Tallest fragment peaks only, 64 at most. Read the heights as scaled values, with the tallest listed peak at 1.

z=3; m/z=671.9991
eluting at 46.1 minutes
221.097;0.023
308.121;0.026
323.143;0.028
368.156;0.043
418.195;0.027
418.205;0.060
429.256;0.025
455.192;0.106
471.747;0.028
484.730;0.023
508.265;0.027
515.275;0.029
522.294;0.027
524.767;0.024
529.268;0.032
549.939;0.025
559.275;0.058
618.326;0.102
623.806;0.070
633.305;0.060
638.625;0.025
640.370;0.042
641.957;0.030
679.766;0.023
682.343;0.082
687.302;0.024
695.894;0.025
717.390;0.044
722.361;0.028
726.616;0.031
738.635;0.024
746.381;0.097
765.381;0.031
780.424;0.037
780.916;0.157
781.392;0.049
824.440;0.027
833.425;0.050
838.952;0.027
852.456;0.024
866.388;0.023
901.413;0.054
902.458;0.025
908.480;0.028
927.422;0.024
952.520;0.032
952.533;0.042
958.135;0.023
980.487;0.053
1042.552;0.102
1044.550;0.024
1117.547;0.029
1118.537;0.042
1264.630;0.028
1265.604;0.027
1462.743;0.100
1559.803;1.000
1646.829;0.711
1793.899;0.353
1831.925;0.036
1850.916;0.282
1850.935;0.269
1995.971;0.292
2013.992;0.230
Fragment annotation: 368.156 b3 | 418.205 y4 | 455.192 b4 | 559.275 y10²⁺ | 618.326 y6 | 623.806 y11-H2O²⁺ | 633.305 b6-H2O | 682.343 y12²⁺ | 746.381 y7 | 980.487 y9 | 1117.547 y10 | 1264.630 y11 | 1462.743 y13 | 1559.803 y14 | 1646.829 y15 | 1793.899 y16 | 1850.916 y17 | 2013.992 parent
Putative IDs:
- YGFSPVVFHSFQTVGGER 99%
Mods: none
Explained intensity: 62%
Backbone bonds with an ion: 12 of 17
Residues whose order the peaks leave open: S10-F11, T13-V14, G15-R18

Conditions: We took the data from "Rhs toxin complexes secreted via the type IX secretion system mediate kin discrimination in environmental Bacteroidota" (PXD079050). Sample from Chryseobacterium nematophagum. Cleavage enzyme: trypsin. Spectrometer: timsTOF HT.